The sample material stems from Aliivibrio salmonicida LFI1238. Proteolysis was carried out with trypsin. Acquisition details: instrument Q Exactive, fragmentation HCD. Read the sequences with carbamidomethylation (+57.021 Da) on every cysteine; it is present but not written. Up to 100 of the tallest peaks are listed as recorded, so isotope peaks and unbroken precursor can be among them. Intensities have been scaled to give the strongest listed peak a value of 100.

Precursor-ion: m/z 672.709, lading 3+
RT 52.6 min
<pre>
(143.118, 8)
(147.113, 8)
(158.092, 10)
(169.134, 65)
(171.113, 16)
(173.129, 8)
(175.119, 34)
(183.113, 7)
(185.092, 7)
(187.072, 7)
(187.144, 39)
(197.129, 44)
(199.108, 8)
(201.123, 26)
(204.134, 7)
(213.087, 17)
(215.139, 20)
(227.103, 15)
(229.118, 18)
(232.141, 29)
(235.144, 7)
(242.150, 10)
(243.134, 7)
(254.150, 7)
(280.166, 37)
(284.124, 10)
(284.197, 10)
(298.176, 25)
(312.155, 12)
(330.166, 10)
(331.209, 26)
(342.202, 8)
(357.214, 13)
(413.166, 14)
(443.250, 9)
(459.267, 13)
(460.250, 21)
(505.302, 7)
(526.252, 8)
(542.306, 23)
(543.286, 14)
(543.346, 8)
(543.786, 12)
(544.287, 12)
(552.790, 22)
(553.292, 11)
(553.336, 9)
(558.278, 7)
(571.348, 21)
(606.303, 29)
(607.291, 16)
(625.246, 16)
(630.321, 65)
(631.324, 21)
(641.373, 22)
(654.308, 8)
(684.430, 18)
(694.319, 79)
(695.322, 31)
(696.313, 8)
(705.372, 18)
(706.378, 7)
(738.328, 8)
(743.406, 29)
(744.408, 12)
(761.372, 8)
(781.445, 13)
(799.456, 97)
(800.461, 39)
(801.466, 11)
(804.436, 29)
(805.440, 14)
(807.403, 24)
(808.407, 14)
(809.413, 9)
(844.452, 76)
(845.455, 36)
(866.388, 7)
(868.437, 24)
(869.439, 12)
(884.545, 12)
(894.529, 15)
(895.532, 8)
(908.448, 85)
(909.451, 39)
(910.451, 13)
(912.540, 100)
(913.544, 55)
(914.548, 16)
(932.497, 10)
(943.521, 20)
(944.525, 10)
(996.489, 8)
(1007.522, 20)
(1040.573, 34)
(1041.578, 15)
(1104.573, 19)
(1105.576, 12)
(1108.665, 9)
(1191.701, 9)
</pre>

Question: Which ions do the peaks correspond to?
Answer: 175.119 [y1 +R]; 232.141 [y2 +G]; 331.209 [y3 +V]; 460.250 [y4 +E]; 607.291 [y5 +M[Oxidation]]; 694.319 [y6 +S]; 807.403 [y7 +I]; 908.448 [y8 +T]; 1007.522 [y9 +V]; 1104.573 [y10 +P]; 552.790 [y10^2]; 357.214 [b3 +KLD]; 571.348 [b5 +TI]; 684.430 [b6 +L]; 799.456 [b7 +D]; 912.540 [b8 +I]; 505.302 [b9^2 +P]; 1108.665 [b10 +V]; 158.092 [y1-NH3]; 543.286 [y5-CH4SO]; 630.321 [y6-CH4SO]; 743.406 [y7-CH4SO]; 844.452 [y8-CH4SO]; 943.521 [y9-CH4SO]; 1040.573 [y10-CH4SO]; 553.336 [b5-H2O]; 781.445 [b7-H2O]; 894.529 [b8-H2O]; 1191.701 [b11-H2O]; 543.346 [a5]; 884.545 [a8]; 169.134 [internal PV-CO]; 173.129 [internal VT-CO]; 183.113 [internal VT-H2O]; 187.144 [internal TI-CO]; 197.129 [internal PV]; 201.123 [internal VT]; 215.139 [internal TI]; 229.118 [internal LD]; 280.166 [internal PVT-H2O]; 298.176 [internal PVT]; 312.155 [internal LDT-H2O]; 330.166 [internal LDT]; 342.202 [internal ILD]; 443.250 [internal LDTI]; 553.292 [y10^2+i]; 631.324 [y6-CH4SO+i]; 695.322 [y6+i]; 744.408 [y7-CH4SO+i]; 800.461 [b7+i]; 801.466 [b7+2i]; 808.407 [y7+i]; 809.413 [y7+2i]; 845.455 [y8-CH4SO+i]; 895.532 [b8-H2O+i]; 909.451 [y8+i]; 910.451 [y8+2i]; 913.544 [b8+i]; 914.548 [b8+2i]; 944.525 [y9-CH4SO+i]; 1041.578 [y10-CH4SO+i]; 1105.576 [y10+i]

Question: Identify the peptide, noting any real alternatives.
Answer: KLDTILDIPVTISM[Oxidation]EVGR
Estimated confidence: high
Looks chimeric with: IGIPDPEGELQYVM[Oxidation]NAVR, 3+, precursor 673.01. Ions: 171.113 [b2]; 284.197 [b3]; 459.267 [y4]; 606.303 [y5]; 705.372 [y6]; 868.437 [y7]; 996.489 [y8]